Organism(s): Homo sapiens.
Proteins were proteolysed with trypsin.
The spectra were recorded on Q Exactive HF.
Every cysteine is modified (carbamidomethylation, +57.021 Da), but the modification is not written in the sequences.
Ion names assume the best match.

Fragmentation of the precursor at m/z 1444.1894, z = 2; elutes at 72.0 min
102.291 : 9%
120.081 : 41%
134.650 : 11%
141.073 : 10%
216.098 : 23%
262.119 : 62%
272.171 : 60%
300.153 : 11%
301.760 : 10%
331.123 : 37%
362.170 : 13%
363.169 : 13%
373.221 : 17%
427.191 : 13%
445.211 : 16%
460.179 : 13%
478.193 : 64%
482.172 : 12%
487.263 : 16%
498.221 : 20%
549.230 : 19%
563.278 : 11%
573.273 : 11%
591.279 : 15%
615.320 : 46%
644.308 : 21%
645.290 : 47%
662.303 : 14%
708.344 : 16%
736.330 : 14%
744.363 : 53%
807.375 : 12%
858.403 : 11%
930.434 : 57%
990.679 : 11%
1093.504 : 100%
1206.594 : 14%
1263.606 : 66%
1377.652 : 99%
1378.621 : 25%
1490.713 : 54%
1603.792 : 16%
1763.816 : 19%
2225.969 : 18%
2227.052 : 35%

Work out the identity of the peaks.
{"imm(F)": 120.081, "NT internal": 216.098, "b2": 262.119, "y2": 272.171, "DIA internal": 300.153, "NTD internal": 331.123, "PYT internal": 362.170, "b3": 363.169, "y3": 373.221, "b4-H2O": 460.179, "b4": 478.193, "y4": 487.263, "a5": 563.278, "b5-H2O": 573.273, "b5": 591.279, "y5": 615.320, "b6-H2O": 644.308, "b6-NH3": 645.290, "b6": 662.303, "PYTTCL internal": 736.330, "y6": 744.363, "y7": 930.434, "y8": 1093.504, "y9": 1206.594, "y10": 1263.606, "y11": 1377.652, "y12": 1490.713}

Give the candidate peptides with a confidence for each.
FNTDIAPYTTCLINGIYWEQNTPR
Confidence in the match: 0.99

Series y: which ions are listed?
y2, y3, y4, y5, y6, y7, y8, y9, y10, y11 and y12.

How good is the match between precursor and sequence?
m/z (calc) = 1444.1896; error = -0.1 ppm.